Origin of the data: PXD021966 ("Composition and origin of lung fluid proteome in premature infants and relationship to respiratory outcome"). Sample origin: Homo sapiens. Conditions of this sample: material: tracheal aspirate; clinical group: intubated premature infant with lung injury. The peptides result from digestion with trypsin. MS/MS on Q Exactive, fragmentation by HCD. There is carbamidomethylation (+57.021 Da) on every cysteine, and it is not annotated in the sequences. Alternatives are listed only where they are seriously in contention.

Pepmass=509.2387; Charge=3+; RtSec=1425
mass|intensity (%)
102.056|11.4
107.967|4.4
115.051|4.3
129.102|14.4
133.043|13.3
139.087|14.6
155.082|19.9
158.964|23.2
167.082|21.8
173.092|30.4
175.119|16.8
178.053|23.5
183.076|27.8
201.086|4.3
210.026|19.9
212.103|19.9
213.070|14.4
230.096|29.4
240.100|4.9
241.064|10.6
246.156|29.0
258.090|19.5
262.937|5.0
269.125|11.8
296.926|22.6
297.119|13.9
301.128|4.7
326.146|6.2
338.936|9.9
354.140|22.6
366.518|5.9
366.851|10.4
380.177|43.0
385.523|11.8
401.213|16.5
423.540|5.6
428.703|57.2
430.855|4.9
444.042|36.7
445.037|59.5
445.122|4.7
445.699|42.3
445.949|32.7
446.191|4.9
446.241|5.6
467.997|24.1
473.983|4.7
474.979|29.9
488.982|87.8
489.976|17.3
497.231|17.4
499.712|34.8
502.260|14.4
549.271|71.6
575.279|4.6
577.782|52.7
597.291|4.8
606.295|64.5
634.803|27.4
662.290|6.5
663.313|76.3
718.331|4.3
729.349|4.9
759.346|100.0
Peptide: EAGGGGPDRGPEAEAR
Confidence: 99%
Other candidates: none close
PTMs: none; Formula: C60H96N22O25; Intensity explained: 35%; Protein: Chloride intracellular channel protein 6 (CLIC6, Q96NY7); Location: 59-74; Protein's organism: Homo sapiens
Peaks accounted for: 175.119: y1, 246.156: y2, 446.241: y4, 575.279: y5, 729.349: y7, 549.271: y10++, 577.782: y11++, 606.295: y12++, 634.803: y13++, 423.540: y13+++, 663.313: y14++, 201.086: b2, 597.291: y12-H2O++, 183.076: b2-H2O, 240.100: b3-H2O, 297.119: b4-H2O, 354.140: b5-H2O, 102.056: a1, 173.092: a2, 212.103: GGP internal, 269.125: GGGP internal
Probable second peptide in the scan: CPPCTPER, 2+, precursor 508.72. Ions: 258.090: b2, 401.213: y3, 502.260: y4, 662.290: y5, 759.346: y6